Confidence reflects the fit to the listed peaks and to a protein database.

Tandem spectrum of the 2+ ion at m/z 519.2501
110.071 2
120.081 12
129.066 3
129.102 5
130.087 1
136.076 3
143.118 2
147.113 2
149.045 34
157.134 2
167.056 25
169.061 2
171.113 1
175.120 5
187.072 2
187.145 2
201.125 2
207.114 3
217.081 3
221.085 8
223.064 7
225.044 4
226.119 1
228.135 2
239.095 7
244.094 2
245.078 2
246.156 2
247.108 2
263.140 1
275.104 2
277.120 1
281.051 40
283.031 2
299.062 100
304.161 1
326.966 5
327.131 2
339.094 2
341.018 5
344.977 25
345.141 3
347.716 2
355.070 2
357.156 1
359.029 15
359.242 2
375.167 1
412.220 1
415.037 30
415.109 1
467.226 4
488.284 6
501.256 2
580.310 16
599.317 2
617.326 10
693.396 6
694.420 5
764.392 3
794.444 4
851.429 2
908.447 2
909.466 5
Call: EGSFEEIAR 90%
Modifications: none
Theoretical neutral mass: 1036.4825 Da
Precursor mass error: +3.0 ppm
Explained intensity: 10%
Protein match: DNA damage-binding protein 1 isoform X1 (ddb1, A0AC58HT31)
Position in protein: 939-947
Order not shown by the fragments: none
Assignments: 175.12 -> y1; 246.16 -> y2; 359.24 -> y3; 488.28 -> y4; 617.33 -> y5; 764.39 -> y6; 851.43 -> y7; 908.45 -> y8; 187.07 -> b2; 599.32 -> y5-H2O; 169.06 -> b2-H2O; 120.08 -> imm. F

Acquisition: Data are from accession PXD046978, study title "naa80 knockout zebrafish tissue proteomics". This sample is of Danio rerio origin. Zebrafish carrying CRISPR knockout alleles of naa80, the actin N-terminal acetyltransferase, were used to test whether Naa80 acetylates actins in vivo. Skeletal muscle, heart and gut from wild-type, heterozygous and homozygous (two allele) adult fish were analysed by shotgun proteomics to read actin N-terminal acetylation status. Tissue lysis in NP-40 buffer, reduction/alkylation, protein aggregation capture on magnetic beads, trypsin/LysC digestion, C18 desalting; nanoLC 50 cm C18, 195 min gradient, Orbitrap Exploris 480 DDA Top15 HCD. Sample details: material: gut; genotype: wild type. Proteolysis was carried out with trypsin. Note that the data were acquired on Orbitrap Exploris 480 with HCD fragmentation.